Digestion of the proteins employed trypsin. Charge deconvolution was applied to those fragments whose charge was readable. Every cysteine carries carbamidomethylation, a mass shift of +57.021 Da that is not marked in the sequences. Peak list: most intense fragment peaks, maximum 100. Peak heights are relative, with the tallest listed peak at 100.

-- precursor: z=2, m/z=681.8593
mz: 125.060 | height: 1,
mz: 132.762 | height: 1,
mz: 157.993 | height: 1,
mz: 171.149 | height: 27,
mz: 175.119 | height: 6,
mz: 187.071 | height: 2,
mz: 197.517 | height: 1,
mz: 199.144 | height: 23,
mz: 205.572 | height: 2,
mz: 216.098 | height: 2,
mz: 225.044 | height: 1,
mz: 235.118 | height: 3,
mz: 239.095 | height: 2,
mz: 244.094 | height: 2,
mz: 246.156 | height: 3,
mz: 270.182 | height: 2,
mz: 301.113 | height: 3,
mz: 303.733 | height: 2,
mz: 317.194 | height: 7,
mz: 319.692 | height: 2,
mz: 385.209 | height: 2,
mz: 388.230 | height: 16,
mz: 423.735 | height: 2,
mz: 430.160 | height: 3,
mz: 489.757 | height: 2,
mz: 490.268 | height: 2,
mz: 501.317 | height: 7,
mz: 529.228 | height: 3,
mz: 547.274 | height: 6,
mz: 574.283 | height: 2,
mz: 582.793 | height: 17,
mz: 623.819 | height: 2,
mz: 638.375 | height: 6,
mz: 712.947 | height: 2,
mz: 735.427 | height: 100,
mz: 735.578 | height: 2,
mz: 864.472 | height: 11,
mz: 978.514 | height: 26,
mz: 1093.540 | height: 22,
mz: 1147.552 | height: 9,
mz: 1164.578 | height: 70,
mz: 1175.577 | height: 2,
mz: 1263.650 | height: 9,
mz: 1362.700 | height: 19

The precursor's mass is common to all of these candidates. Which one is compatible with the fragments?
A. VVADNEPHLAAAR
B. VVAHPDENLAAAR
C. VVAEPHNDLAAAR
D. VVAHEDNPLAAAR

A

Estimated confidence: firm
Fragment matches: 175.119 -> y1, 246.156 -> y2, 317.194 -> y3, 388.230 -> y4, 501.317 -> y5, 638.375 -> y6, 319.692 -> y6++, 735.427 -> y7, 864.472 -> y8, 978.514 -> y9, 489.757 -> y9++, 1093.540 -> y10, 547.274 -> y10++, 1164.578 -> y11, 582.793 -> y11++, 1263.650 -> y12, 199.144 -> b2, 270.182 -> b3, 385.209 -> b4, 423.735 -> y8-H2O++, 1147.552 -> y11-NH3, 574.283 -> y11-NH3++, 623.819 -> y12-NH3++, 171.149 -> a2, 187.071 -> int(AD), 216.098 -> int(NE-CO), 235.118 -> int(PH), 244.094 -> int(NE), 301.113 -> int(ADN), 430.160 -> int(ADNE)